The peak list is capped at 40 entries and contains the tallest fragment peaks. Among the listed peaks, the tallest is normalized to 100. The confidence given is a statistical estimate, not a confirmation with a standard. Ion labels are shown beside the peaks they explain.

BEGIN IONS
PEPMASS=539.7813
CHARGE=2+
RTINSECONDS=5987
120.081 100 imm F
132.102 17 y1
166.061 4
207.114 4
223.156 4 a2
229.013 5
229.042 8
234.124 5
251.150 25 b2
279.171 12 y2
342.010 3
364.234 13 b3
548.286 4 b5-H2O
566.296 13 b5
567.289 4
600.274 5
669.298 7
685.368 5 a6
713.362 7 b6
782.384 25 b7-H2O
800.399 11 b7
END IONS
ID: LHISDFSFL
Est. probability: 99%
Mass error: -1.3 ppm | Taxon: Homo sapiens | Observed mass: 1077.548 Da

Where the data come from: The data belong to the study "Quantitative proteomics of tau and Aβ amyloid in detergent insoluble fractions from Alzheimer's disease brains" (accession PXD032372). Organism of origin: Homo sapiens. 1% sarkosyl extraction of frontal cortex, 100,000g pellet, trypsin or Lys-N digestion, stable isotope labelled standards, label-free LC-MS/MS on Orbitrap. Sample details: material: frontal cortex; clinical group: Alzheimer's disease. Enzyme: trypsin. Tandem mass spectra were obtained on Orbitrap Eclipse by means of HCD fragmentation.